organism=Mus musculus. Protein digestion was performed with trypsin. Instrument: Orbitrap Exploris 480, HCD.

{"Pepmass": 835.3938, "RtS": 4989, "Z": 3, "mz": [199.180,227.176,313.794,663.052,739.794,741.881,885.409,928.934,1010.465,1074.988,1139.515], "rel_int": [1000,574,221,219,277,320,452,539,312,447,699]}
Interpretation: LLEEYSGDDTRNVEETTEYLK
Match confidence: probable
Modifications: none
Formula: C107H166N26O43
Calculated mass: 2503.1602 Da
Organism: Mus musculus
Measured neutral mass: 2503.160 Da
Peak assignments: y_12++ 741.88, y_15++ 885.41, y_16++ 928.93, y_17++ 1010.47, y_18++ 1074.99, y_19++ 1139.52, b_2 227.18, a_2 199.18